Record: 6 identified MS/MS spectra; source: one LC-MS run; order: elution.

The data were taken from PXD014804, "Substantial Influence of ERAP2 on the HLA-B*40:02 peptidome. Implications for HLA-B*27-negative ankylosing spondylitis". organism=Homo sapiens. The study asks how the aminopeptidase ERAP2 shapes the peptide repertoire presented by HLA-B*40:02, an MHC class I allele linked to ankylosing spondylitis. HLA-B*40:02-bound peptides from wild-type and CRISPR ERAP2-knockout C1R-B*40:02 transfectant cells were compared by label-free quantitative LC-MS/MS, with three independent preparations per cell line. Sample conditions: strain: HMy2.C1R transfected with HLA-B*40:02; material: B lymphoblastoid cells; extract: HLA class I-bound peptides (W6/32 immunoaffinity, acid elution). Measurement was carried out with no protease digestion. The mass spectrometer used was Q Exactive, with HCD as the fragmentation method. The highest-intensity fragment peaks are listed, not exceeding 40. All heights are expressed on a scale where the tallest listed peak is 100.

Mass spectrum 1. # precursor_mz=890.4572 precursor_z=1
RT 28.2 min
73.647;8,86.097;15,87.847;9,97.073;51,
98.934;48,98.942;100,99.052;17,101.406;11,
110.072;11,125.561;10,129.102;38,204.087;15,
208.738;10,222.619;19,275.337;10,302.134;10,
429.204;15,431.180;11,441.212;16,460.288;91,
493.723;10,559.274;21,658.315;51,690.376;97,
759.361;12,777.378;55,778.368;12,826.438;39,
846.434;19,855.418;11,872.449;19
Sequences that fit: {"AETEARTL": 0.98}
Molecular formula: C36H63N11O15; Calculated monoisotopic mass: 889.4505 Da; Order not shown by the fragments: A1-E2, A5-R6
Ion assignments:
m/z 86.097: immonium L/I
m/z 302.134: b3+
m/z 431.180: b4+
m/z 460.288: y4+
m/z 658.315: b6+
m/z 690.376: y6+
m/z 759.361: b7+
m/z 872.449: parent-H2O+

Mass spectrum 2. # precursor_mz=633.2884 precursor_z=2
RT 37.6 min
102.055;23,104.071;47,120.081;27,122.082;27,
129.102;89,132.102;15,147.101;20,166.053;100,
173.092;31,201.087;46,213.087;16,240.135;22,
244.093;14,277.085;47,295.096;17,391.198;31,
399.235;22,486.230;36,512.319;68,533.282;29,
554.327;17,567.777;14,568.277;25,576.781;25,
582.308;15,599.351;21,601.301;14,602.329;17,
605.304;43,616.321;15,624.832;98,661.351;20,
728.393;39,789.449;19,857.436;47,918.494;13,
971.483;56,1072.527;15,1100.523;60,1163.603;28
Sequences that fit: {"REILSEENEM[Oxidation]": 0.99}
Molecular formula: C50H84N14O22S; Calculated monoisotopic mass: 1264.5605 Da; Order not shown by the fragments: R1-I3
Ion assignments:
m/z 102.055: immonium E
m/z 166.053: y1+
m/z 277.085: y2-H2O+
m/z 295.096: y2+
m/z 399.235: b3+
m/z 512.319: b4+
m/z 599.351: b5+
m/z 728.393: b6+
m/z 857.436: b7+
m/z 971.483: b8+
m/z 1072.527: a9+
m/z 1100.523: b9+

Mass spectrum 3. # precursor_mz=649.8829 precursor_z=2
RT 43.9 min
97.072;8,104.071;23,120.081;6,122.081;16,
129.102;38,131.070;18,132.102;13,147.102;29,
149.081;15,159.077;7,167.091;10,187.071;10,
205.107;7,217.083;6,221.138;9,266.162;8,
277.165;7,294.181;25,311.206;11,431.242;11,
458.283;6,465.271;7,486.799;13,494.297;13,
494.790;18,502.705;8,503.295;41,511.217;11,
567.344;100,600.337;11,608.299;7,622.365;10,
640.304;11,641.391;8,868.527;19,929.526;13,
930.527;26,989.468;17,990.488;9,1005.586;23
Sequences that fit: {"RELEKVLHKF": 0.90}
Molecular formula: C60H99N17O15; Calculated monoisotopic mass: 1297.7507 Da; Order not shown by the fragments: R1-L7
Ion assignments:
m/z 120.081: immonium F
m/z 294.181: y2+
m/z 431.242: y3+
m/z 494.297: b8-H2O++
m/z 503.295: b8++
m/z 567.344: b9++
m/z 868.527: b7+
m/z 1005.586: b8+

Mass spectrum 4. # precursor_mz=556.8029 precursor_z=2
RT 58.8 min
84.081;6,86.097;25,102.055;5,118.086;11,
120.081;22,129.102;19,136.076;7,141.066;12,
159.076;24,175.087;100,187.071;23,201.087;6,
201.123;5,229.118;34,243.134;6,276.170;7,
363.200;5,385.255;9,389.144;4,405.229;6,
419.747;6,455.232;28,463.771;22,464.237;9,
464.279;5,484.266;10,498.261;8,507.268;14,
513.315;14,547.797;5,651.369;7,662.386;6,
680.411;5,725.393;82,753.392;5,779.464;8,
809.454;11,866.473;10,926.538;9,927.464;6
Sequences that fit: {"GEFKKYLEV": 0.99}
Molecular formula: C53H81N11O15; Calculated monoisotopic mass: 1111.5914 Da; Order not shown by the fragments: G1-E2, K5-Y6
Ion assignments:
m/z 84.081: immonium K-NH3
m/z 86.097: immonium L/I
m/z 102.055: immonium E
m/z 118.086: y1+
m/z 120.081: immonium F
m/z 136.076: immonium Y
m/z 159.076: a2+
m/z 187.071: b2+
m/z 229.118: y2-H2O+
m/z 463.771: y7++
m/z 498.261: b8++
m/z 547.797: parent-H2O++
m/z 651.369: y5+
m/z 725.393: a6+
m/z 753.392: b6+
m/z 779.464: y6+
m/z 866.473: b7+
m/z 926.538: y7+

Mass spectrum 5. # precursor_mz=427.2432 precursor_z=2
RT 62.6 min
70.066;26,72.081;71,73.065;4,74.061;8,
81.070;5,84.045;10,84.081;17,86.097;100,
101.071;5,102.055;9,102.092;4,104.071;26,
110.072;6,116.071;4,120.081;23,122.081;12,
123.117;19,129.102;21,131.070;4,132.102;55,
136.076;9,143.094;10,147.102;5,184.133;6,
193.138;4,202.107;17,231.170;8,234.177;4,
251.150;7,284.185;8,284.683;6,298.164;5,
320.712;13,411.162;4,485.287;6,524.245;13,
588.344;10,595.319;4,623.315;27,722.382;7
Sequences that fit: {"SEHGLVVI": 0.99}
Molecular formula: C38H64N10O12; Calculated monoisotopic mass: 852.4705 Da; Order not shown by the fragments: S1-G4
Ion assignments:
m/z 72.081: immonium V
m/z 84.045: immonium E-H2O
m/z 86.097: immonium L/I
m/z 102.055: immonium E
m/z 110.072: immonium H
m/z 132.102: y1+
m/z 231.170: y2+
m/z 411.162: b4+
m/z 524.245: b5+
m/z 595.319: a6+
m/z 623.315: b6+
m/z 722.382: b7+

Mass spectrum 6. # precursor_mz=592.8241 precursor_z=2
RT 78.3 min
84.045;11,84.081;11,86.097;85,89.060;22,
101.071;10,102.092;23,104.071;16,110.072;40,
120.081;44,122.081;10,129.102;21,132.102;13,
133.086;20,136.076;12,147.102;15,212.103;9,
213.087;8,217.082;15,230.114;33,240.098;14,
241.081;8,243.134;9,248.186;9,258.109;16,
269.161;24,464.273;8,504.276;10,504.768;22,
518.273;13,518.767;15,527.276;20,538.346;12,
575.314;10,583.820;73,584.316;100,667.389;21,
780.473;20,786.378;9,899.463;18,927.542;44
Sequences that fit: {"QEFLERIHL": 0.99}
Molecular formula: C54H85N15O15; Calculated monoisotopic mass: 1183.6350 Da; Order not shown by the fragments: Q1-E2, R6-I7
Ion assignments:
m/z 84.045: immonium E-H2O
m/z 86.097: immonium L/I
m/z 101.071: a1+
m/z 110.072: immonium H
m/z 120.081: immonium F
m/z 132.102: y1+
m/z 230.114: a2+
m/z 240.098: b2-H2O+
m/z 241.081: b2-NH3+
m/z 243.134: int(LE)
m/z 258.109: b2+
m/z 269.161: y2+
m/z 464.273: y7++
m/z 518.273: b8-H2O++
m/z 518.767: b8-NH3++
m/z 527.276: b8++
m/z 538.346: y4+
m/z 583.820: parent-H2O++
m/z 584.316: parent-NH3++
m/z 667.389: y5+
m/z 780.473: y6+
m/z 786.378: b6-NH3+
m/z 899.463: b7-NH3+
m/z 927.542: y7+